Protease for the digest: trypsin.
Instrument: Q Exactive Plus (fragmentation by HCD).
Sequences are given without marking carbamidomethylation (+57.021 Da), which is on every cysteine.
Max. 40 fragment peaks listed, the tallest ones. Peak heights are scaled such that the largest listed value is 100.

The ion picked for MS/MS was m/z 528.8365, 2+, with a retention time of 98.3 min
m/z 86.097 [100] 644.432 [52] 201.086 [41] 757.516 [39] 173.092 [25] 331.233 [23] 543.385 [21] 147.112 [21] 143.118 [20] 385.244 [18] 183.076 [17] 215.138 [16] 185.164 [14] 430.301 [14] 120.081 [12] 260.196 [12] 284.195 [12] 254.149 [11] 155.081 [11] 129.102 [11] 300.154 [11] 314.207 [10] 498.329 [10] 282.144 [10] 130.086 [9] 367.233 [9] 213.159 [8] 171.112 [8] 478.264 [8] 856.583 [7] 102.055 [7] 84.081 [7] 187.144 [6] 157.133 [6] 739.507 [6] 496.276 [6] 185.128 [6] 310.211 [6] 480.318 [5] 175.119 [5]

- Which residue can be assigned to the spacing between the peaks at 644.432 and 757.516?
  That is a gap of 113.084, so it matches leucine or isoleucine (L/I) (residue mass 113.084).

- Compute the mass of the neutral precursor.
  It is 1055.658 Da, since (m/z − 1.00728) × 2 gives that value.

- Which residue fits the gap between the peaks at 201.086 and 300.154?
  The gap equals 99.068 and corresponds to valine (V), which has a residue mass of 99.068.

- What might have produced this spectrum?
  - EAVLTLVAIK (prob. 0.99)

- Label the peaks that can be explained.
  Imm-K-NH3 (84.081), Imm-L/I (86.097), a1 (102.055), y1-H2O (129.102), y1-NH3 (130.086), AV-CO internal (143.118), y1 (147.112), AI-CO internal (157.133), AV internal (171.112), a2 (173.092), b2-H2O (183.076), AI internal (185.128), VL-CO internal (185.164), LT-CO internal (187.144), b2 (201.086), VL internal (213.159), LT internal (215.138), y2 (260.196), b3-H2O (282.144), AVL internal (284.195), b3 (300.154), y3-NH3 (314.207), y3 (331.233), AVLT internal (385.244), y4 (430.301), b5-H2O (496.276), y5 (543.385), y6 (644.432), y7-H2O (739.507), y7 (757.516), y8 (856.583)

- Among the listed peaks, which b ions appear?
  b2 and b3.

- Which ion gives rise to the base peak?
  m/z 86.097 is Imm-L/I: the immonium ion of leucine or isoleucine.